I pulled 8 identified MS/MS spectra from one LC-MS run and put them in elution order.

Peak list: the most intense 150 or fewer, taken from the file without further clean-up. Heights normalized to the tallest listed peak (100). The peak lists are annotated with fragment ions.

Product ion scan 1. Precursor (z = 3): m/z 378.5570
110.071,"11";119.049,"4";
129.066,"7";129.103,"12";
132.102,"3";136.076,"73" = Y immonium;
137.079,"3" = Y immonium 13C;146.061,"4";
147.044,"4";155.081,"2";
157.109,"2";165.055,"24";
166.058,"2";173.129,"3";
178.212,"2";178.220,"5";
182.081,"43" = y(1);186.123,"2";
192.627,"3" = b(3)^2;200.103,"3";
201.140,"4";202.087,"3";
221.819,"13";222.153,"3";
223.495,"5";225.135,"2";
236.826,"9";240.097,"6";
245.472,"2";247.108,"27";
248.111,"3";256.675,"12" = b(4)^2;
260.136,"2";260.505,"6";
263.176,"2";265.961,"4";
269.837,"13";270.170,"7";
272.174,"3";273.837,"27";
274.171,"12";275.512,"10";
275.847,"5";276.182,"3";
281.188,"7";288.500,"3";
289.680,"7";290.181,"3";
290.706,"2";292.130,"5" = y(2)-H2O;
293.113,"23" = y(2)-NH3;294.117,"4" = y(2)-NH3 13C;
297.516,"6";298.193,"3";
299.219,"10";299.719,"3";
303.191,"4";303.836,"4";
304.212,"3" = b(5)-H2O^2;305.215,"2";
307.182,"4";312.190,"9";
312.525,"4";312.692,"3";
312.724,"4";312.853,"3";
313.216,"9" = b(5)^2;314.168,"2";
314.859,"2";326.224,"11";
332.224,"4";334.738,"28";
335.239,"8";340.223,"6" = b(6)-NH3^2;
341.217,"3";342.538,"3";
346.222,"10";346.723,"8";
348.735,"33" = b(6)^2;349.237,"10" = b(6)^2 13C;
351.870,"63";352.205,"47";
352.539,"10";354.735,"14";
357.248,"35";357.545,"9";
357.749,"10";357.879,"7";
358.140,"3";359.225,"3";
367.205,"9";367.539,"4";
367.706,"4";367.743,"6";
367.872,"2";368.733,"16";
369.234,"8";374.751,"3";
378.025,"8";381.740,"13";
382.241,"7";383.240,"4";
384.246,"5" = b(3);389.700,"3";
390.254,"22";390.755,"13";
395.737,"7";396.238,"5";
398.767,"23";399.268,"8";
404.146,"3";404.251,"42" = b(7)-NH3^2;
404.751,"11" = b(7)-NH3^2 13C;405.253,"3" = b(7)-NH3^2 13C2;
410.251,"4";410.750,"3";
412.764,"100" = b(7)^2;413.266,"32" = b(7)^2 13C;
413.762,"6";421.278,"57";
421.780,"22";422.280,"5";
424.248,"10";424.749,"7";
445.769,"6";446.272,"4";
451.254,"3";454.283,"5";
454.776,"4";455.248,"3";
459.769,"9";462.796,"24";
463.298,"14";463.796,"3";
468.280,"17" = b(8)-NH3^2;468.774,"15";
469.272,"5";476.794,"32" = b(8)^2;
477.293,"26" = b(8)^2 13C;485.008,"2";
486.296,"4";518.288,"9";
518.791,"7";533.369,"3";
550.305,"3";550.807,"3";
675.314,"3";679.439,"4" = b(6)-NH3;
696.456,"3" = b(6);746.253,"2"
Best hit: RARKLAQQY 0.99

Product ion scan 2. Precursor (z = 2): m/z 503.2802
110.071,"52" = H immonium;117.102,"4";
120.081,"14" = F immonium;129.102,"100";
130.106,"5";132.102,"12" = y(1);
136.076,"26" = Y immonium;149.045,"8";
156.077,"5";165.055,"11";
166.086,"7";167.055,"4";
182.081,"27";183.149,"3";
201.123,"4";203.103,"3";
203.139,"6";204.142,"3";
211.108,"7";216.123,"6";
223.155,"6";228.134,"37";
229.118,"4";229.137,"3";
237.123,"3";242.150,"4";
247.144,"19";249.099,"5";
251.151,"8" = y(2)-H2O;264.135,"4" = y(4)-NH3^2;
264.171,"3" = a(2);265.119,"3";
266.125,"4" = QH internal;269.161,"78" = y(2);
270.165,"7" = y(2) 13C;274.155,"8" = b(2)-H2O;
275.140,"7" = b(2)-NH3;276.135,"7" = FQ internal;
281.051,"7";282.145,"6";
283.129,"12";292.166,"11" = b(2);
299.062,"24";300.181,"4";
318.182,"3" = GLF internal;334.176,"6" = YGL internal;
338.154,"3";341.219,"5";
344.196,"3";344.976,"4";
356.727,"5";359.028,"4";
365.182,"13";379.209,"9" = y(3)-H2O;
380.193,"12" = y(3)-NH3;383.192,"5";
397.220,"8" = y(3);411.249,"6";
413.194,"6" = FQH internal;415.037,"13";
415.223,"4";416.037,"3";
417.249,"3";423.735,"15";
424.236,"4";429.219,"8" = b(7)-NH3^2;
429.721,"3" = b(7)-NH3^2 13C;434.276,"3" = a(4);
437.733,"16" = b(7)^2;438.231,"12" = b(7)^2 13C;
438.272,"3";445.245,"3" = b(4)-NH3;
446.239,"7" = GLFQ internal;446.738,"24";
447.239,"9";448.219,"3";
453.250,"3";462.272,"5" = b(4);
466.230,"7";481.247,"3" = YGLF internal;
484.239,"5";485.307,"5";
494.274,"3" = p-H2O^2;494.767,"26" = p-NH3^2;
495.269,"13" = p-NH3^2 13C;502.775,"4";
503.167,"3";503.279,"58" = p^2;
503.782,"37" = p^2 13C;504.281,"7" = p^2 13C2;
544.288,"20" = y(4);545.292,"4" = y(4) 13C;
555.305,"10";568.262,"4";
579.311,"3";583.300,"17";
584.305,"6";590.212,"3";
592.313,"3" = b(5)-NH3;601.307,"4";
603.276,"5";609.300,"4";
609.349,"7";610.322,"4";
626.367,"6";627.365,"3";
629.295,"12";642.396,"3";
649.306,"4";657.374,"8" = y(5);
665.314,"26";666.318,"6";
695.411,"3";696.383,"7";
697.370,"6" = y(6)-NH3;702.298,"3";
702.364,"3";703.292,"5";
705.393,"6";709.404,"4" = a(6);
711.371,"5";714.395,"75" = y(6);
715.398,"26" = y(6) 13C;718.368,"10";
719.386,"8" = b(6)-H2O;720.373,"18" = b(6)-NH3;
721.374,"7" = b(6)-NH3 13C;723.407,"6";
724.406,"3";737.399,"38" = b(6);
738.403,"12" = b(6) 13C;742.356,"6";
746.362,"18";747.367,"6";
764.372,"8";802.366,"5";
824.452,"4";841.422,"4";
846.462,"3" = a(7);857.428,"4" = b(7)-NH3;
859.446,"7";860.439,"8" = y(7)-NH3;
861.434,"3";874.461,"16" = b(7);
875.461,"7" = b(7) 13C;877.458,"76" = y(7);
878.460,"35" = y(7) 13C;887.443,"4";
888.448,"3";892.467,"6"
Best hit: KYGLFQHI 0.99
Probable second peptide in the scan: VQIPPSTTY/2 at m/z 503.27, with 182.081 (y(1)); 228.134 (b(2)); 283.129 (y(2)); 341.219 (b(3)); 438.272 (b(4)); 568.262 (y(5)); 665.314 (y(6)); 723.407 (b(7)); 824.452 (b(8))

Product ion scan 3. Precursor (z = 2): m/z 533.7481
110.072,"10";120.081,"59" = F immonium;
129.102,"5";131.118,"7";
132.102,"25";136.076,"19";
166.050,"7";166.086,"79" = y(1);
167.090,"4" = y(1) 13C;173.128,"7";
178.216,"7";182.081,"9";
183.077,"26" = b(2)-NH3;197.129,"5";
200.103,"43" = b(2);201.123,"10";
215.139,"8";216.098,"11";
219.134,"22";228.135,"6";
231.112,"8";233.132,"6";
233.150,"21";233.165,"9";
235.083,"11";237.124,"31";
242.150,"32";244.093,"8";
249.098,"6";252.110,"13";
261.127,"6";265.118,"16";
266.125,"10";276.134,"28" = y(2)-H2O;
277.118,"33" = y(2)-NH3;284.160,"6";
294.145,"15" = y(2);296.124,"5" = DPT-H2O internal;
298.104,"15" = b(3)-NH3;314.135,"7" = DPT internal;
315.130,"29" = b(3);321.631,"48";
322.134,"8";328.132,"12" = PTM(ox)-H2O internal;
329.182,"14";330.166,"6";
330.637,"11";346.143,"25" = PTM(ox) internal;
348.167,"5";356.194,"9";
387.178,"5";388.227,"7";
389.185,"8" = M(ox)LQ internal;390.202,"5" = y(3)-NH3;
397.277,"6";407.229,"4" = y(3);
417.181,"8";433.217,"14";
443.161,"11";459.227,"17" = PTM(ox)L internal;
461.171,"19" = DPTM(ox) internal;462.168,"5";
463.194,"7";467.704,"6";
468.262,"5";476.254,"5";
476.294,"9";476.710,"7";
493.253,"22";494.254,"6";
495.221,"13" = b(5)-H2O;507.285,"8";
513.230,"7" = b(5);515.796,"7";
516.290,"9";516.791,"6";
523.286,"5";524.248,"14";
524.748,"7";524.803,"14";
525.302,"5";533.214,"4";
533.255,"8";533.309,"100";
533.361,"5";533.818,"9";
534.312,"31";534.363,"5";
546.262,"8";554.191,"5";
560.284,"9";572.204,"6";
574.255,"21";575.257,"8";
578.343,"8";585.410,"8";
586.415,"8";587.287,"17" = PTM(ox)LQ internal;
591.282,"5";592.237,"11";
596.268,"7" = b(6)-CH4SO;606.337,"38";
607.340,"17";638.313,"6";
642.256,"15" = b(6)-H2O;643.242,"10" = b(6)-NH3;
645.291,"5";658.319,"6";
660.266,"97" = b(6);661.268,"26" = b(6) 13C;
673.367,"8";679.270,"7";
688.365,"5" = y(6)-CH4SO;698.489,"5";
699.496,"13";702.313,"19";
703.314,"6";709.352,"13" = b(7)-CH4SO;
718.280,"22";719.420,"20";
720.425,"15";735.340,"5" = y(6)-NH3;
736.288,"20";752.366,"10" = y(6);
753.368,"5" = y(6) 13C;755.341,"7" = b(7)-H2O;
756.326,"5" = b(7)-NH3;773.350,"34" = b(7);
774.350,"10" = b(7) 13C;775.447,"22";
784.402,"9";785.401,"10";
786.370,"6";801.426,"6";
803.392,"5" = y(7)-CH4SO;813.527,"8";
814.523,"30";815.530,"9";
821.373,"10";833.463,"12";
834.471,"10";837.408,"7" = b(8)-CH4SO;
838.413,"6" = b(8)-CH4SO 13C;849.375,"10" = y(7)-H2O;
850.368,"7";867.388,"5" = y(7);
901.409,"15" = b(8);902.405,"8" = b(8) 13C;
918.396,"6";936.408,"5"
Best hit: AQDPTM(ox)LQF 0.99

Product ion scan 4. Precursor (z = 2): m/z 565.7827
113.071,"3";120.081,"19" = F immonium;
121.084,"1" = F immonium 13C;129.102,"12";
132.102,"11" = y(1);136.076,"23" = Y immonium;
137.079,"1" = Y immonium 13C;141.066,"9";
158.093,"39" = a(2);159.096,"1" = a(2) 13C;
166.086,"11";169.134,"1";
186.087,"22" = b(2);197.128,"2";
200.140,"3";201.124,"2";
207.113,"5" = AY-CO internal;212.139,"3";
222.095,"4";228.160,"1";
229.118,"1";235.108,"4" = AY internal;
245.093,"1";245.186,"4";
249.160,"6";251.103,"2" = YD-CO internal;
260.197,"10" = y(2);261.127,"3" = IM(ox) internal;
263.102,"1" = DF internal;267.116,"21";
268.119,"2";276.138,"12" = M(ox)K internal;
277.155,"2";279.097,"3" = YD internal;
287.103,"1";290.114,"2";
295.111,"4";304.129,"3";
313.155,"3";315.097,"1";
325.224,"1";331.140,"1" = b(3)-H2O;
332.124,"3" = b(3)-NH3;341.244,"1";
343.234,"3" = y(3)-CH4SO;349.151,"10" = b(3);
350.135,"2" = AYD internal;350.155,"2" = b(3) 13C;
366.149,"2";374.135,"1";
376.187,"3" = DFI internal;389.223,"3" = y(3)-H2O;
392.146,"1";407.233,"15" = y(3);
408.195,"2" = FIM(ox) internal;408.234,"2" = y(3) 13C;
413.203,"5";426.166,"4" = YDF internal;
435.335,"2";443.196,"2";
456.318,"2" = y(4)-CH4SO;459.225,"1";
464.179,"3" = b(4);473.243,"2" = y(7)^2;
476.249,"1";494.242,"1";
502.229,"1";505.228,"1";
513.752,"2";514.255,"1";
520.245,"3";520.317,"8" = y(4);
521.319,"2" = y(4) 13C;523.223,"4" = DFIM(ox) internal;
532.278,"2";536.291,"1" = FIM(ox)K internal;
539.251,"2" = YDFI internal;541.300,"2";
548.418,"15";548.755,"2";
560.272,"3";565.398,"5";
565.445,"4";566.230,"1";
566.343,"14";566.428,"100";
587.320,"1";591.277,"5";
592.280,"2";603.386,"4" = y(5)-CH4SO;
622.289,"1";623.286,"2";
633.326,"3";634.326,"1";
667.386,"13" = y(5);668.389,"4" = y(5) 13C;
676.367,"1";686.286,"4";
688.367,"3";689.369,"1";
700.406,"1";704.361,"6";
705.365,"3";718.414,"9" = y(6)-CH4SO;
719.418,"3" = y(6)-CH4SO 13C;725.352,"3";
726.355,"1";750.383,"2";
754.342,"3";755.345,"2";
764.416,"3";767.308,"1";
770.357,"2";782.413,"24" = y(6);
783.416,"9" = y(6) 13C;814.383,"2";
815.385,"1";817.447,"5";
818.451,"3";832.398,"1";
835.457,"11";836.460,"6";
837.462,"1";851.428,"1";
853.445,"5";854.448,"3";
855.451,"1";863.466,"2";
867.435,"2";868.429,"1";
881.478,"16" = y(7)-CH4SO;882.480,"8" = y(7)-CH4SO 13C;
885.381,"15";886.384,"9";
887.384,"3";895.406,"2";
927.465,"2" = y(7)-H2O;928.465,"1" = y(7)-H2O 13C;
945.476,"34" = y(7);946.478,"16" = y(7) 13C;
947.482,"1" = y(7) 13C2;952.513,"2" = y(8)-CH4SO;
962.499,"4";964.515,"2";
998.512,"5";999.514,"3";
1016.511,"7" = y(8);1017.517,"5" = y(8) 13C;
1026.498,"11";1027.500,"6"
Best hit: NAYDFIM(ox)KL 0.99
Probable second peptide in the scan: IYKPVTDFF/2 at m/z 565.30, with 166.086 (y(1)); 277.155 (b(2)); 313.155 (y(2)); 725.352 (y(6)); 817.447 (b(7)); 853.445 (y(7)); 964.515 (b(8))

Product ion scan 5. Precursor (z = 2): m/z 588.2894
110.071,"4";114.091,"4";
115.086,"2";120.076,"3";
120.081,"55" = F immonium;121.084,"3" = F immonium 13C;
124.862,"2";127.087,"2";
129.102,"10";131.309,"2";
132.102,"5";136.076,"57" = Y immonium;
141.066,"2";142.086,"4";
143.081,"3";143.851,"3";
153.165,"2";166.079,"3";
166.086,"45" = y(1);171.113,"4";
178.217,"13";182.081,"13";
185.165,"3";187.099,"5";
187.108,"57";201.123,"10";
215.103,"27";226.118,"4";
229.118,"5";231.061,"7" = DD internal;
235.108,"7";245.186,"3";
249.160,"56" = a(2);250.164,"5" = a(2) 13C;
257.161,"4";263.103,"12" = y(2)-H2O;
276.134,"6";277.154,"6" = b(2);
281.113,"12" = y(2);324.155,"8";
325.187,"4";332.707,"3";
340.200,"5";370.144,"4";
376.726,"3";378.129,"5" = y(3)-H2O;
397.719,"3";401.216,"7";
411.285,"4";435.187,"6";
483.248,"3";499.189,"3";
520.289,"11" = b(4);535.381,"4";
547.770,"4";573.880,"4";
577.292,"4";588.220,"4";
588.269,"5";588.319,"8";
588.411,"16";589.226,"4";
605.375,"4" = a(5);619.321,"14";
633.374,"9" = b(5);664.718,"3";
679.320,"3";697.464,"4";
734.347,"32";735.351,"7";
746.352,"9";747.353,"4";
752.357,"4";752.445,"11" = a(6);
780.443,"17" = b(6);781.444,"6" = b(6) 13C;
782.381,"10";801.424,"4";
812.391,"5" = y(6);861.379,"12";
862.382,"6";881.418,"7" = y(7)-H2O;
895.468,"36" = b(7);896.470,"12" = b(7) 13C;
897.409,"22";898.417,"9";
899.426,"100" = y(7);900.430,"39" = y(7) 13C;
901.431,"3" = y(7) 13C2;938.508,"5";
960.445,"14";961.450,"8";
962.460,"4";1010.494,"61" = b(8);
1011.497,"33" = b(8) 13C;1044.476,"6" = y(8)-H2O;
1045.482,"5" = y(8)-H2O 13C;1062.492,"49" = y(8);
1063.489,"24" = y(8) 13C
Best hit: LYSRIFDDF 0.99

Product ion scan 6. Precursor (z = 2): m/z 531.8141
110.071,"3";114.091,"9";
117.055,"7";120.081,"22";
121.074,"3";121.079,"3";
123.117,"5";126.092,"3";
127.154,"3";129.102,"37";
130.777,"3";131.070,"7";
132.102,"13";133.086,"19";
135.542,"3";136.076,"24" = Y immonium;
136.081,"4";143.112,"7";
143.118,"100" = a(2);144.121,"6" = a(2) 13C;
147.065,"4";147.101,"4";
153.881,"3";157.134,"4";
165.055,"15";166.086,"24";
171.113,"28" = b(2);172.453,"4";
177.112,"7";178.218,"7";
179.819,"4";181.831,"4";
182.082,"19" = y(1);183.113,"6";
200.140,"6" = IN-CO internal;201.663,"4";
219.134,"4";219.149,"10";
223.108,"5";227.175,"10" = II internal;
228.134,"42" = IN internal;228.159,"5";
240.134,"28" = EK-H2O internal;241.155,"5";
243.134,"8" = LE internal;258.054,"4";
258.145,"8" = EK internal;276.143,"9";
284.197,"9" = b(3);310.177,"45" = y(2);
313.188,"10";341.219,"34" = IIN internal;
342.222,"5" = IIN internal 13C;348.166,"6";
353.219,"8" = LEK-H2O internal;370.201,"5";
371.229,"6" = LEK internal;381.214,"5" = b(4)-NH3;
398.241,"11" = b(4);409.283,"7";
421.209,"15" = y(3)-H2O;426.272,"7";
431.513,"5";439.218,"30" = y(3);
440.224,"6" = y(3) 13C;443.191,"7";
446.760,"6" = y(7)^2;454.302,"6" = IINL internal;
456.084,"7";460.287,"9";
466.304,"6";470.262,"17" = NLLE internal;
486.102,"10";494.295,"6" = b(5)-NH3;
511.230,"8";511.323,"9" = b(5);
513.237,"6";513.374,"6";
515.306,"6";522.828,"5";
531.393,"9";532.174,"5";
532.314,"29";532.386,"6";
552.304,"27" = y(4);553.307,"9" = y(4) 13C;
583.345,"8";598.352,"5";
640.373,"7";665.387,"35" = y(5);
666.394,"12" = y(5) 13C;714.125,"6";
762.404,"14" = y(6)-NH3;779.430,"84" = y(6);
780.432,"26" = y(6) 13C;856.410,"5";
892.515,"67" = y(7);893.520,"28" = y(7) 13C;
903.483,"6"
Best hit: GIINLLEKY 0.99

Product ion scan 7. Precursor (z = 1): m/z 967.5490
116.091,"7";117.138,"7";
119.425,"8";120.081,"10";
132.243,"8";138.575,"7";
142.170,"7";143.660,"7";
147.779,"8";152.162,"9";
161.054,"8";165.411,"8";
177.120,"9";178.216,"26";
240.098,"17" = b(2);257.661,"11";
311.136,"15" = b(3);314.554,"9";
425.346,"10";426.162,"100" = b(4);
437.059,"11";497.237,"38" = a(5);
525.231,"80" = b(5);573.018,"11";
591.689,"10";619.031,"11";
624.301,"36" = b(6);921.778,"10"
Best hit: (pyro)-QQADVVLVL 0.99

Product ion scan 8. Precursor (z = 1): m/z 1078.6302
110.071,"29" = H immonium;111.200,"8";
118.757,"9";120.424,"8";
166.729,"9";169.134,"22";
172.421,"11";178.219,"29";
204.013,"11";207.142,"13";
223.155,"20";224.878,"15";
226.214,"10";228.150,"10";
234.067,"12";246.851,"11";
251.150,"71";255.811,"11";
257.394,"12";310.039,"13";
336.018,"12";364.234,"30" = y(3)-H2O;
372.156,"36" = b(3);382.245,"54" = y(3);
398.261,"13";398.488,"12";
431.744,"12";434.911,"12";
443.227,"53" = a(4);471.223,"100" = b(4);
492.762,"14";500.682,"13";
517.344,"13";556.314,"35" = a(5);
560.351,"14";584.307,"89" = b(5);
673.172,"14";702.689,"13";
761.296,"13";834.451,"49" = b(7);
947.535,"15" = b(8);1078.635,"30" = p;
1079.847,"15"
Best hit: (pyro)-QYPVIIHLI 0.99

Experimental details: Organism(s): Homo sapiens. Conditions of this sample: extract: HLA-I bound peptides (immunoprecipitation). No protease step here; the peptides were measured undigested. Setup: Orbitrap Fusion Lumos, HCD.